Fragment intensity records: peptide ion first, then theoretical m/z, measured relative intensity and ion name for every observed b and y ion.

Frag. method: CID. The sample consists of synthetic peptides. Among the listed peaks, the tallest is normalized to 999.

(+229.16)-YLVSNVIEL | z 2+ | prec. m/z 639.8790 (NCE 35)
261.145 205 y2
374.229 179 y3
506.318 26 b2
605.386 205 b3
674.372 51 y6
692.418 26 b4
806.461 103 b5
905.529 718 b6
1018.613 999 b7
1147.656 77 b8

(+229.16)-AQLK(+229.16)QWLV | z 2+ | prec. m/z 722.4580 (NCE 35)
231.170 10 y2
301.207 50 b1
429.266 80 b2
450.308 110 b4++
514.337 330 b5++
542.350 60 b3
607.377 999 b6++
663.919 819 b7++
899.608 60 b4
902.566 80 y5
1015.650 60 y6
1027.666 40 b5
1143.709 70 y7

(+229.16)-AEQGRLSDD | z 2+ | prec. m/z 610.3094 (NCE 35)
249.072 10 y2
301.207 30 b1
386.219 90 b5++
430.250 80 b2
442.761 40 b6++
449.188 10 y4
460.209 50 y8++
486.277 40 b7++
543.791 999 b8++
558.308 70 b3
615.330 10 b4
662.310 20 y6
790.369 40 y7
919.412 40 y8

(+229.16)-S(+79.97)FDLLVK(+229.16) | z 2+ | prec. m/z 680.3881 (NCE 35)
376.276 529 y1
397.169 140 b1
475.344 420 y2
544.237 30 b2
588.428 280 y3
659.264 599 b3
701.512 999 y4
772.348 190 b4
816.539 140 y5
885.432 240 b5
963.608 350 y6
984.500 260 b6

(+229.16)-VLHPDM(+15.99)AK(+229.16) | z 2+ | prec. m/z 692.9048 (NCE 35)
329.239 350 b1
338.721 10 b4++
376.276 90 y1
403.718 30 y5++
442.323 460 b2
447.313 50 y2
472.247 40 y6++
505.271 10 b7++
528.789 60 y7++
579.382 999 b3
594.348 320 y3
676.434 90 b4
709.375 50 y4
791.461 400 b5
806.428 899 y5
938.497 30 b6
943.487 210 y6
1009.534 30 b7
1056.571 170 y7

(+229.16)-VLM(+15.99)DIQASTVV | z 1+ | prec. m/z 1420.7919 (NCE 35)
442.323 30 b2
589.358 30 b3
704.385 313 b4
817.469 239 b5
945.528 403 b6
1016.565 552 b7
1103.597 403 b8
1204.645 358 b9
1303.713 999 b10